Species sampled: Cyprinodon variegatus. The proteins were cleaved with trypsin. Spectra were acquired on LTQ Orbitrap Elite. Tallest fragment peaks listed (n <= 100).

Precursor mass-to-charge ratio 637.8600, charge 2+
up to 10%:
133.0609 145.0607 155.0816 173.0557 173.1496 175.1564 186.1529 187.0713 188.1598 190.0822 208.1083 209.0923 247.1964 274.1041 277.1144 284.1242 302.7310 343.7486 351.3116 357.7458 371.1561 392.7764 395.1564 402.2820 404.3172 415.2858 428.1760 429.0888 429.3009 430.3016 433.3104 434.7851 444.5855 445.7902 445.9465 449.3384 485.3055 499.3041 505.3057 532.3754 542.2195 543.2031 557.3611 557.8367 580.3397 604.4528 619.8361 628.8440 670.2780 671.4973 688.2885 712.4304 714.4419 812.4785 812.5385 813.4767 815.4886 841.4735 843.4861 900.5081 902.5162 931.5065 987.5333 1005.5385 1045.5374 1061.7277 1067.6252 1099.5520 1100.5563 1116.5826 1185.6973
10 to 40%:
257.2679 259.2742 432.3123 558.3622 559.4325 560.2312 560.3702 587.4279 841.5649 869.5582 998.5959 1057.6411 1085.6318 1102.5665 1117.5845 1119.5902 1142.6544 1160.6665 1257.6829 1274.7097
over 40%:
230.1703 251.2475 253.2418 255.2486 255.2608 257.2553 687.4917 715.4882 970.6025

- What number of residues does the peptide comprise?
  8 residues in total.

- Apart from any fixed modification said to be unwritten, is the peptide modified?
  Yes, it bears a TMT 6/10/11-plex tag on the N-terminus and a TMT 6/10/11-plex tag on K1.

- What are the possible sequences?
  * (tmt)-K(tmt)QPGESGN 99%

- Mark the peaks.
  y1 at 133.0609, y2 at 190.0822, y3 at 277.1144, y6 at 560.2312, y7 at 688.2885, b1 at 587.4279, b2 at 715.4882, b3 at 812.5385, b4 at 869.5582, b5 at 998.5959, b6 at 1085.6318, b7 at 1142.6544, y2-NH3 at 173.0557, y6-H2O at 542.2195, y6-NH3 at 543.2031, y7-H2O at 670.2780, b6-H2O at 1067.6252, a1 at 559.4325, a2 at 687.4917, a4 at 841.5649, a5 at 970.6025, a6 at 1057.6411, precursor at 1274.7097, internal GES at 274.1041, internal PGE at 284.1242, internal PGES at 371.1561, internal PGESG at 428.1760, cleaved tag at 230.1703

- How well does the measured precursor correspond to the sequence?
  Theoretical m/z = 637.8589, thus error = +1.8 ppm.

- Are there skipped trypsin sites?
  Count: 1. Location: after K1.

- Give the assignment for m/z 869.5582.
  The peak at m/z 869.5582 is assigned to b4, which represents the first 4 residues (KQPG), charge 1+.

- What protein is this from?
  Glycogen [starch] synthase (A0A3Q2EEA0), residues 642 to 649.